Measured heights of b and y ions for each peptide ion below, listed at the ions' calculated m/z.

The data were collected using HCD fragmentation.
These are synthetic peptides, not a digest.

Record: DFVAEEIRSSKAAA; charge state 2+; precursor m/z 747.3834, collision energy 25
161.092 / 30 y2, 232.129 / 50 y3, 263.103 / 830 b2, 360.224 / 90 y4, 362.171 / 550 b3, 433.208 / 160 b4
531.283 / 60 y10++, 562.251 / 100 b5, 566.801 / 180 y11++, 616.336 / 320 y12++, 631.822 / 150 b11++, 667.341 / 1000 b12++
689.870 / 320 y13++, 690.389 / 200 y7, 691.293 / 90 b6, 702.859 / 830 b13++, 803.473 / 110 y8, 932.516 / 140 y9
960.479 / 90 b8, 1047.510 / 60 b9, 1061.559 / 230 y10, 1132.596 / 420 y11, 1134.543 / 140 b10, 1231.664 / 100 y12
1262.638 / 100 b11

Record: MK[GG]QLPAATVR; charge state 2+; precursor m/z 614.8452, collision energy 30
175.119 / 30 y1, 274.187 / 10 y2, 374.186 / 110 b2, 375.235 / 20 y3, 446.272 / 20 y4, 502.244 / 120 b3
517.309 / 20 y5, 549.325 / 90 y9++, 614.362 / 1000 y6, 727.446 / 220 y7, 855.505 / 480 y8, 1097.643 / 10 y9

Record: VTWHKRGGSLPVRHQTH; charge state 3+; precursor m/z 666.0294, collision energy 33
156.077 / 1000 y1, 201.123 / 111 b2, 257.124 / 222 y2, 385.183 / 28 y3, 437.736 / 222 y7++, 461.754 / 111 b8++
494.278 / 28 y8++, 505.270 / 56 b9++, 522.242 / 56 y4, 524.262 / 28 b4, 561.812 / 139 b10++, 610.338 / 28 b11++
672.866 / 83 y12++, 736.913 / 278 y13++, 737.923 / 139 b13++, 777.411 / 56 y6, 805.443 / 389 y14++, 806.453 / 167 b14++
870.482 / 250 b15++, 874.464 / 389 y7, 898.482 / 500 y15++, 921.006 / 222 b16++, 922.501 / 28 b8, 949.006 / 167 y16++
1122.617 / 83 b10

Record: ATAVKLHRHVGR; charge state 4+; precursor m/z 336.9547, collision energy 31
173.092 / 150 b2, 175.119 / 70 y1, 232.140 / 40 y2, 234.638 / 20 y4++, 312.688 / 60 y5++, 331.209 / 40 y3
334.874 / 100 y8+++, 367.897 / 140 y9+++, 381.218 / 290 y6++, 391.576 / 160 y10+++, 425.258 / 80 y11+++, 437.760 / 640 y7++
468.268 / 110 y4, 501.807 / 1000 y8++, 551.341 / 410 y9++, 586.860 / 80 y10++

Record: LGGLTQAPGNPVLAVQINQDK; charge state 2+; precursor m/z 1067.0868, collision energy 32
147.113 / 30 y1, 171.113 / 60 b2, 228.134 / 350 b3, 262.140 / 90 y2, 341.218 / 130 b4, 390.198 / 80 y3
442.266 / 100 b5, 504.241 / 460 y4, 570.325 / 140 b6, 612.851 / 20 y11++, 617.325 / 290 y5, 641.362 / 390 b7
738.414 / 30 b8, 745.384 / 530 y6, 746.910 / 130 y14++, 782.428 / 50 y15++, 795.436 / 20 b9, 844.452 / 350 y7
846.457 / 30 y16++, 909.479 / 80 b10, 915.489 / 440 y8, 1028.573 / 310 y9, 1105.600 / 30 b12, 1127.642 / 40 y10
1218.684 / 10 b13, 1224.695 / 580 y11, 1289.721 / 20 b14, 1338.738 / 60 y12, 1395.759 / 90 y13, 1492.812 / 1000 y14
1563.849 / 180 y15, 1691.907 / 20 y16, 1792.955 / 10 y17

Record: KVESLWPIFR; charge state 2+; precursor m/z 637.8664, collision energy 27
175.119 / 80 y1, 228.171 / 170 b2, 322.187 / 40 y2, 357.213 / 130 b3, 435.271 / 20 y3, 444.245 / 40 b4
532.324 / 620 y4, 557.329 / 210 b5, 718.404 / 620 y5, 743.409 / 170 b6, 831.488 / 160 y6, 918.520 / 410 y7
953.545 / 30 b8, 1047.562 / 1000 y8, 1100.614 / 30 b9, 1146.631 / 500 y9

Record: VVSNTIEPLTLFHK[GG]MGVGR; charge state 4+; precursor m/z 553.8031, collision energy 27
175.119 / 20 y1, 199.144 / 110 b2, 232.140 / 20 y2, 286.176 / 10 b3, 388.230 / 50 y4, 449.737 / 40 y7++
490.606 / 330 y12+++, 501.267 / 190 b5, 519.271 / 50 y5, 523.272 / 100 y8++, 579.814 / 90 y9++, 614.351 / 60 b6
630.338 / 390 y10++, 686.880 / 120 y11++, 726.398 / 80 b13++, 735.406 / 1000 y12++, 743.393 / 70 b7, 761.409 / 50 y6
799.927 / 360 y13++, 856.469 / 120 y14++, 898.468 / 70 y7, 906.993 / 90 y15++, 1007.531 / 10 y17++, 1045.536 / 40 y8
1158.620 / 20 y9, 1259.668 / 10 y10

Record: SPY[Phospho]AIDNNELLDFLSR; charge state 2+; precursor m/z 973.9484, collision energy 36
175.119 / 180 y1, 185.092 / 200 b2, 262.151 / 150 y2, 375.235 / 150 y3, 428.122 / 450 b3, 499.159 / 1000 b4
522.303 / 850 y4, 612.243 / 130 b5, 637.330 / 350 y5, 727.270 / 90 b6, 750.414 / 280 y6, 841.313 / 20 b7
863.499 / 310 y7, 930.432 / 20 y15++, 992.541 / 170 y8, 1106.584 / 240 y9, 1220.627 / 490 y10, 1335.654 / 710 y11
1448.738 / 290 y12, 1519.775 / 220 y13

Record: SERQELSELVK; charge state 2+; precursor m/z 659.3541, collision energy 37
147.113 / 360 y1, 217.082 / 60 b2, 246.181 / 180 y2, 315.646 / 10 b5++, 359.265 / 40 y3, 372.188 / 10 b6++
373.183 / 50 b3, 415.704 / 30 b7++, 480.225 / 40 b8++, 488.308 / 10 y4, 501.242 / 20 b4, 536.767 / 10 b9++
551.317 / 20 y9++, 575.340 / 10 y5, 630.284 / 140 b5, 688.424 / 10 y6, 743.368 / 150 b6, 830.400 / 120 b7
959.443 / 1000 b8, 1072.527 / 420 b9, 1171.595 / 100 b10

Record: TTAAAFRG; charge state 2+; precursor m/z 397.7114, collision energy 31
203.103 / 120 b2, 232.140 / 30 y2, 379.209 / 90 y3, 450.246 / 300 y4, 521.283 / 650 y5, 592.320 / 1000 y6
693.368 / 130 y7

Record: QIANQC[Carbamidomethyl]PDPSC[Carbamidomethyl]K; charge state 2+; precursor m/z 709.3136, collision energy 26
147.113 / 40 y1, 242.150 / 210 b2, 307.143 / 80 y2, 313.187 / 80 b3, 394.175 / 40 y3, 427.230 / 70 b4
491.228 / 1000 y4, 496.202 / 40 y8++, 553.224 / 80 y9++, 555.289 / 110 b5, 588.742 / 70 y10++, 606.255 / 40 y5
645.284 / 30 y11++, 703.308 / 680 y6, 715.319 / 60 b6, 863.339 / 410 y7, 927.399 / 120 b8, 991.397 / 110 y8
1105.440 / 190 y9, 1176.477 / 510 y10, 1271.514 / 10 b11

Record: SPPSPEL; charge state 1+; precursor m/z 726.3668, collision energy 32
185.092 / 460 b2, 282.145 / 290 b3, 358.197 / 1000 y3, 369.177 / 420 b4, 445.229 / 80 y4, 542.282 / 250 y5
639.335 / 640 y6

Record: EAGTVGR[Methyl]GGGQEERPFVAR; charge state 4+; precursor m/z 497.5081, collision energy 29
175.119 / 20 y1, 201.087 / 10 b2, 373.227 / 20 y6++, 437.748 / 120 y7++, 491.595 / 20 y13+++, 502.270 / 30 y8++
510.603 / 1000 y14+++, 543.625 / 700 y15+++, 577.308 / 130 y16+++, 589.346 / 40 y5, 594.810 / 20 y10++, 596.315 / 560 y17+++
619.994 / 100 y18+++, 623.320 / 20 y11++, 651.831 / 50 y12++

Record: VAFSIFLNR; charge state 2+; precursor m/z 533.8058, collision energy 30
171.113 / 570 b2, 175.119 / 70 y1, 289.162 / 110 y2, 318.181 / 110 b3, 331.703 / 50 y5++, 402.246 / 260 y3
405.213 / 80 b4, 448.753 / 90 y7++, 518.297 / 20 b5, 549.314 / 1000 y4, 662.398 / 540 y5, 749.430 / 1000 y6
896.499 / 960 y7, 967.536 / 310 y8